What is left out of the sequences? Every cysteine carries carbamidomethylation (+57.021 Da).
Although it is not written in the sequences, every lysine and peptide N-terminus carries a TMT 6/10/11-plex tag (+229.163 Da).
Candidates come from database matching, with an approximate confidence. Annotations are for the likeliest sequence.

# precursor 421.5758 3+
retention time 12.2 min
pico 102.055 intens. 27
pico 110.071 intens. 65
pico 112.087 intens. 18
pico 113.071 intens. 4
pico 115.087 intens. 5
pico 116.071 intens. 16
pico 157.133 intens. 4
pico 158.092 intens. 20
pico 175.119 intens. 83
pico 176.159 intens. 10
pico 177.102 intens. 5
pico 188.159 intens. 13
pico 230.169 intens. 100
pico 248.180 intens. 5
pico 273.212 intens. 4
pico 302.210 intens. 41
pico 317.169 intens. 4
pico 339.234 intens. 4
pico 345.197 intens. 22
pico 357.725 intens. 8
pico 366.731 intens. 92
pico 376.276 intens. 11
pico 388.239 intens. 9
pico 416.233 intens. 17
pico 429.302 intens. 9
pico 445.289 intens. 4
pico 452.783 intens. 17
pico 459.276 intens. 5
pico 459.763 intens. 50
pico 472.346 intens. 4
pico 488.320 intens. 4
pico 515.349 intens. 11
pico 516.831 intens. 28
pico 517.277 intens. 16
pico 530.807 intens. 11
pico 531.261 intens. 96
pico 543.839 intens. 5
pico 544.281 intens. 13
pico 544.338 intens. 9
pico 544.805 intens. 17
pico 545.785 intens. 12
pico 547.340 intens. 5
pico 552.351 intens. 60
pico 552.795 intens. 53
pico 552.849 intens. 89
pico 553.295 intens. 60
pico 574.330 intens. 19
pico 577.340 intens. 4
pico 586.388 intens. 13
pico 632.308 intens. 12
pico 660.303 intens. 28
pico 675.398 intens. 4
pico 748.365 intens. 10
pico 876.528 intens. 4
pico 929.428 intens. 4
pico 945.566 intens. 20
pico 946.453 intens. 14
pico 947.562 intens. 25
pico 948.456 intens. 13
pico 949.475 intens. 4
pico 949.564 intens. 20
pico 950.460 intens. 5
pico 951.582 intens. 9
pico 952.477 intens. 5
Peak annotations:
  175.119 y1
  302.210 y3²⁺
  366.731 y4²⁺
  459.763 y6²⁺
  345.197 b1
  416.233 b2
  531.261 b3
  660.303 b4
  544.805 b6²⁺
  158.092 y1-NH3
  515.349 y2-NH3
  586.388 y3-NH3
  357.725 y4-H2O²⁺
  388.239 a2
  632.308 a4
  102.055 imm E
  112.087 imm R-NH3
  230.169 whole tag
Best candidate: DADEAKR [0.95]
PTMs: only the fixed ones
Share of listed intensity explained: 48%
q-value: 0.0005
Observed mass: 1261.706 Da
Residues the ladder does not order: A5-K6

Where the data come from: The origin of the sample is Homo sapiens. The sample: strain: A549; material: cells; time: 3 days after transfection; medium: DMEM with 10% fetal calf serum; mixed conditions: siControl and siKMT9alpha knock-down, 4 replicates each. The peptides come from proteins digested with trypsin. Instrument: Q Exactive (fragmentation by HCD).